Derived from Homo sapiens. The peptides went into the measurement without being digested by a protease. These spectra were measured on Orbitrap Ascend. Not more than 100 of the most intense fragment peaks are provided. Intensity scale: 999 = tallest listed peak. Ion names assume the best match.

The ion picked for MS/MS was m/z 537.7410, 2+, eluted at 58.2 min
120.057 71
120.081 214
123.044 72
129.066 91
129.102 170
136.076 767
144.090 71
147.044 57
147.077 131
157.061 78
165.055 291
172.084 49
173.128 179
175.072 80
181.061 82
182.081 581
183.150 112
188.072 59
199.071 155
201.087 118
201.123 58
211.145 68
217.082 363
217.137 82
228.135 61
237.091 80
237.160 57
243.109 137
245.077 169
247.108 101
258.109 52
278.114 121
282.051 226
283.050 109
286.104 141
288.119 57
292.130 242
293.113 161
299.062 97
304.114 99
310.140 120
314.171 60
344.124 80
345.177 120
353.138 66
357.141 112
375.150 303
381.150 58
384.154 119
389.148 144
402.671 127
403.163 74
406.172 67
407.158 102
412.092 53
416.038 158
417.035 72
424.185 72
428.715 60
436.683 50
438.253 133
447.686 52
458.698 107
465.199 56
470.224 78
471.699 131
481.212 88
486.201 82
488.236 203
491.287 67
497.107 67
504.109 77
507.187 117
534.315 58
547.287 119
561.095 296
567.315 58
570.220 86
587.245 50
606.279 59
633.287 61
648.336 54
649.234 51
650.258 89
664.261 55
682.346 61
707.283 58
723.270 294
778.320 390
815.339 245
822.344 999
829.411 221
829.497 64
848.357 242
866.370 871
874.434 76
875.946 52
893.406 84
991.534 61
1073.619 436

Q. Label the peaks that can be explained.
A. y1 182.081, y2 310.140, y3 424.185, y4 587.245, b2 175.072, b3 304.114, b4 375.150, b5 488.236, b8 893.406, y2-H2O 292.130, y2-NH3 293.113, y3-H2O 406.172, y3-NH3 407.158, y4-NH3 570.220, b2-H2O 157.061, b3-H2O 286.104, b4-H2O 357.141, b5-H2O 470.224, b6-H2O 633.287, a2 147.077, internal-SEA 288.119, internal-EAL 314.171, imm. Y 136.076

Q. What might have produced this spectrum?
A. SSEALYNQY [confident, 99%]

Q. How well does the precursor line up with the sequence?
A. Computed m/z 537.7406, giving +0.8 ppm error.